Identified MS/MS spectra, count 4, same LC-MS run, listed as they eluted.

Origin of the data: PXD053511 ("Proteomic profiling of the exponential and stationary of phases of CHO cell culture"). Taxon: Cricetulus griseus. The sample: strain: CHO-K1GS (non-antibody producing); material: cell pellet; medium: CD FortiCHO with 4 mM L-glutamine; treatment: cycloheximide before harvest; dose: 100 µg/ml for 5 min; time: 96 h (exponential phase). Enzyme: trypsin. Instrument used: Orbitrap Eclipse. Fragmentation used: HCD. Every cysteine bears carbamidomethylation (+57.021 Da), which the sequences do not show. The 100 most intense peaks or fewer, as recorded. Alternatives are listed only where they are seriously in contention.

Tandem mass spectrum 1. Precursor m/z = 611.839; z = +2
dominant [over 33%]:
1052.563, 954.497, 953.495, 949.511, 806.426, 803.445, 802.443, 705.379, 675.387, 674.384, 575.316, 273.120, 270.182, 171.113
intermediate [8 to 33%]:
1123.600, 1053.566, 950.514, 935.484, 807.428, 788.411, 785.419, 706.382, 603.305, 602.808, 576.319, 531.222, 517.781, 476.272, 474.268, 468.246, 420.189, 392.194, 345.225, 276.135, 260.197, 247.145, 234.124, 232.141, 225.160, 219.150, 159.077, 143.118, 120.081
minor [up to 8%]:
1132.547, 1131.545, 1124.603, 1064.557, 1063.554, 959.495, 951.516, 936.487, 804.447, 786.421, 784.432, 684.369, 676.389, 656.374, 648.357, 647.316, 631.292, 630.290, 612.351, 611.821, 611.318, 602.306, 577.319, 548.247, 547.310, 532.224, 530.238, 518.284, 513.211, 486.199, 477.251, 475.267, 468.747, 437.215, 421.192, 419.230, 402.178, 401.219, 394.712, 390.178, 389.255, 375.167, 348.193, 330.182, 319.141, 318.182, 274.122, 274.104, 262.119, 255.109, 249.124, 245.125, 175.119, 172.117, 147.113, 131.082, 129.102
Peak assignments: y1+ at 147.113, y2+ at 260.197, y4+ at 476.272, y5+ at 547.310, y6+ at 648.357, y7+ at 705.379, y8+ at 806.426, y9+ at 953.495, y9++ at 477.251, y10+ at 1052.563, y11+ at 1123.600, b2+ at 171.113, b3+ at 270.182, b6+ at 575.316, y1-H2O+ at 129.102, y8-H2O+ at 788.411, y8-H2O++ at 394.712, y9-H2O+ at 935.484, y9-H2O++ at 468.246, y10-H2O++ at 517.781, a2+ at 143.118, int VF-CO at 219.150, int VF at 247.145, int FT at 249.124, int AVF at 318.182, int VFT-H2O at 330.182, int VFT at 348.193, int AVFT at 419.230, imm(F) at 120.081, b2+ iso1 at 172.117, y9-H2O++ iso1 at 468.747, y10-H2O++ iso1 at 518.284, b6+ iso1 at 576.319, b6+ iso2 at 577.319, y7+ iso1 at 706.382, y8+ iso1 at 807.428, y9-H2O+ iso1 at 936.487, y9+ iso1 at 954.497, y10+ iso1 at 1053.566, y11+ iso1 at 1124.603
Top candidate: VAVFTGTASEIK [high]
Modifications: none; Bonds covered: 10 of 11; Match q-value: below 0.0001; Order taken from the database: S9-E10
Probable co-eluting peptide: TGNFQVTELGR, charge 2, m/z 611.32; its peaks: b2+ at 159.077, y1+ at 175.119, y2+ at 232.141, b3+ at 273.120, y3+ at 345.225, b4+ at 420.189, y4+ at 474.268, b5+ at 548.247, b6+ at 647.316, y6+ at 674.384, y7+ at 802.443, y8+ at 949.511, y9+ at 1063.554

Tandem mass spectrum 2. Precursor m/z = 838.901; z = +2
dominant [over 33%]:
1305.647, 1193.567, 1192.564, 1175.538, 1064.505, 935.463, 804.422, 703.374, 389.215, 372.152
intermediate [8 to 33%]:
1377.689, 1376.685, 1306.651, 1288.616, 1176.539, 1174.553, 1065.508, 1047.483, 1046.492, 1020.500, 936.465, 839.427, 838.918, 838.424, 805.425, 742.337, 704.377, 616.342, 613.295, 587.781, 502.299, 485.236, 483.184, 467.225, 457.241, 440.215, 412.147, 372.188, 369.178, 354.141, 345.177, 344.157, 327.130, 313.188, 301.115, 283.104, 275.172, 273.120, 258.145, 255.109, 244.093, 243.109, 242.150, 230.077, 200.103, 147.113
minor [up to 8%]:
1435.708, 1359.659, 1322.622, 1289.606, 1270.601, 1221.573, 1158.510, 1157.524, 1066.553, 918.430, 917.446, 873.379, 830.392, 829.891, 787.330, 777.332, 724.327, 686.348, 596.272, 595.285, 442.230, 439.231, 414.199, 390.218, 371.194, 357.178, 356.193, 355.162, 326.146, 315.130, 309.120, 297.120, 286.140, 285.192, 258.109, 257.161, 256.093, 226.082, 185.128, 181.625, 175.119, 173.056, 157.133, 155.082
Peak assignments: y1+ at 147.113, y2+ at 275.172, y3+ at 389.215, y4+ at 502.299, y5+ at 616.342, y6+ at 703.374, y7+ at 804.422, y8+ at 935.463, y9+ at 1064.505, y10+ at 1192.564, y11+ at 1305.647, y12+ at 1376.685, b2+ at 173.056, b3+ at 230.077, b4+ at 301.115, b5+ at 372.152, b6+ at 485.236, b7+ at 613.295, b8+ at 742.337, b9+ at 873.379, y2-H2O+ at 257.161, y2-NH3+ at 258.145, y3-NH3+ at 372.188, y6-NH3+ at 686.348, y8-H2O+ at 917.446, y8-NH3+ at 918.430, y9-H2O+ at 1046.492, y10-H2O+ at 1174.553, y10-NH3+ at 1175.538, y10-H2O++ at 587.781, y11-NH3+ at 1288.616, y12-NH3+ at 1359.659, b4-H2O+ at 283.104, b5-H2O+ at 354.141, b6-H2O+ at 467.225, b7-H2O+ at 595.285, b7-NH3+ at 596.272, b8-H2O+ at 724.327, a4+ at 273.120, a5+ at 344.157, a6+ at 457.241, p-H2O++ at 829.891, int AL-CO at 157.133, int AL at 185.128, int GAA at 200.103, int LQ at 242.150, int NQ at 243.109, int DGA at 244.093, int QE at 258.109, int ALQ at 313.188, int DGAA at 315.130, int INQ at 356.193, int LQE at 371.194, int ALQE at 442.230, y3+ iso1 at 390.218, y6+ iso1 at 704.377, y7+ iso1 at 805.425, p-H2O++ iso1 at 830.392, y8+ iso1 at 936.465, y9+ iso1 at 1065.508, y10-NH3+ iso1 at 1176.539, y10+ iso1 at 1193.567, y11+ iso1 at 1306.651, y12+ iso1 at 1377.689
Top candidate: GDGAALQEMTSNINQK [high]
Modifications: none; Bonds covered: 14 of 15; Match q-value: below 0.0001; Order taken from the database: G1-D2

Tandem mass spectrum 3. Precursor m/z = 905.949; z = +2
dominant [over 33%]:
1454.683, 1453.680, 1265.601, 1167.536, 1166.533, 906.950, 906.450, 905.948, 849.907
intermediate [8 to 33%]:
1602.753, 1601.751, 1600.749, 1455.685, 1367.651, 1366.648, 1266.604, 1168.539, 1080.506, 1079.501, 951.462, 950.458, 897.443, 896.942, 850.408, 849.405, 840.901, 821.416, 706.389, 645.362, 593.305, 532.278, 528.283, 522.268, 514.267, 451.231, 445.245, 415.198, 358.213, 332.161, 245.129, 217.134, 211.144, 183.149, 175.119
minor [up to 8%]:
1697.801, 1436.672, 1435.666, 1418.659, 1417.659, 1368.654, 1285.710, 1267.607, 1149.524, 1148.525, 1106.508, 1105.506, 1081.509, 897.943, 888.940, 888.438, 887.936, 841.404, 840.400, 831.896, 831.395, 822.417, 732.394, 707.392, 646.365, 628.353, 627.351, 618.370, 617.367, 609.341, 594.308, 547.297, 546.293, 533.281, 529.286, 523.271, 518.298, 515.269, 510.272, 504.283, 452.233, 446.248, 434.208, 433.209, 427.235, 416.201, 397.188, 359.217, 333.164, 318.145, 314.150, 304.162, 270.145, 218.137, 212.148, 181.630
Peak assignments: y1+ at 175.119, y2+ at 304.162, y3+ at 451.231, y4+ at 522.268, y5+ at 593.305, y6+ at 706.389, y7+ at 821.416, y8+ at 950.458, y9+ at 1079.501, y10+ at 1166.533, y11+ at 1265.601, y12+ at 1366.648, y13+ at 1453.680, y14+ at 1600.749, y15+ at 1697.801, y15++ at 849.405, b2+ at 211.144, b3+ at 358.213, b4+ at 445.245, b5+ at 546.293, b6+ at 645.362, b7+ at 732.394, b10+ at 1105.506, y10-H2O+ at 1148.525, y13-H2O+ at 1435.666, y15-H2O++ at 840.400, b4-H2O+ at 427.235, b5-H2O+ at 528.283, b6-H2O+ at 627.351, a2+ at 183.149, a5+ at 518.298, a6+ at 617.367, p-H2O++ at 896.942, p++ at 905.948, int PF-CO at 217.134, int PF at 245.129, int PFS-H2O at 314.150, int PFS at 332.161, int PFST at 433.209, int PFSTV at 532.278, b2+ iso1 at 212.148, int PF-CO iso1 at 218.137, int PFS iso1 at 333.164, b3+ iso1 at 359.217, b4+ iso1 at 446.248, y3+ iso1 at 452.233, y4+ iso1 at 523.271, b5-H2O+ iso1 at 529.286, int PFSTV iso1 at 533.281, b5+ iso1 at 547.297, y5+ iso1 at 594.308, a6+ iso1 at 618.370, b6-H2O+ iso1 at 628.353, b6+ iso1 at 646.365, y6+ iso1 at 707.392, y7+ iso1 at 822.417, y15-H2O++ iso1 at 840.901, y15-H2O++ iso2 at 841.404, y15++ iso1 at 849.907, y15++ iso2 at 850.408, p-H2O++ iso1 at 897.443, p-H2O++ iso2 at 897.943, p++ iso1 at 906.450, p++ iso2 at 906.950, y8+ iso1 at 951.462, y9+ iso1 at 1080.506, y9+ iso2 at 1081.509, b10+ iso1 at 1106.508, y10-H2O+ iso1 at 1149.524, y10+ iso1 at 1167.536, y10+ iso2 at 1168.539, y11+ iso1 at 1266.604, y11+ iso2 at 1267.607, y12+ iso1 at 1367.651, y12+ iso2 at 1368.654, y13-H2O+ iso1 at 1436.672, y13+ iso1 at 1454.683, y13+ iso2 at 1455.685, y14+ iso1 at 1601.751, y14+ iso2 at 1602.753
Top candidate: LPFSTVSEEDLAAFER [high]
Modifications: none; Bonds covered: 15 of 15; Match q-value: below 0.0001; Order taken from the database: none

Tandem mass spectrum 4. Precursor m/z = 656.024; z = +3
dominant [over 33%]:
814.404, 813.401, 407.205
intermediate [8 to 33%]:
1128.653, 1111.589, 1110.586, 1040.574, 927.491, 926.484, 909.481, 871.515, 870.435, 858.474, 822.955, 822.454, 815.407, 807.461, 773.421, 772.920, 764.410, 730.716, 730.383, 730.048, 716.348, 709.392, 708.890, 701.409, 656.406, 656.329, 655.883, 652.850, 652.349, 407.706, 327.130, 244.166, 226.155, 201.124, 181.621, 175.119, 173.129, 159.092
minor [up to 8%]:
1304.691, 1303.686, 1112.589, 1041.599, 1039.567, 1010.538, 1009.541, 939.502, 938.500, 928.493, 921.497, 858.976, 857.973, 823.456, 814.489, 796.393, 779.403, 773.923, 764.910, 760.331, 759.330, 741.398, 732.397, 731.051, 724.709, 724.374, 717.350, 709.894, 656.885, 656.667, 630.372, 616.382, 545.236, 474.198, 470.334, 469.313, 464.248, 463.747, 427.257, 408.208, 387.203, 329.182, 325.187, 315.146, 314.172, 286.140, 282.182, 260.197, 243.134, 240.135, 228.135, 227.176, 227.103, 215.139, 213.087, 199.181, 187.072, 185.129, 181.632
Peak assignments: y1+ at 175.119, y6+ at 716.348, y7+ at 813.401, y7++ at 407.205, y8+ at 926.484, y8++ at 463.747, y9+ at 1039.567, b2+ at 201.124, b8+ at 927.491, b9+ at 1040.574, b3-H2O+ at 282.182, b7-H2O+ at 796.393, b8-H2O+ at 909.481, a2+ at 173.129, int AEL at 314.172, int AELL at 427.257, imm(W) at 159.092, y7++ iso1 at 407.706, y7++ iso2 at 408.208, y8++ iso1 at 464.248, y6+ iso1 at 717.350, y7+ iso1 at 814.404, y7+ iso2 at 815.407, b8+ iso1 at 928.493
Top candidate: LSVWQAELLLPGAEFHR [high]
Modifications: none; Bonds covered: 6 of 16; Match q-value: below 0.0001; Order taken from the database: L1-S2, V3-L8, G12-H16
Probable co-eluting peptide: EGVFPDNFAVQISELDKDFPKPK, charge 4, m/z 655.84; its peaks: b2+ at 187.072, y2+ at 244.166, b3+ at 286.140, y4+ at 469.313, y5+ at 616.382, b7+ at 759.330, y11+ at 1303.686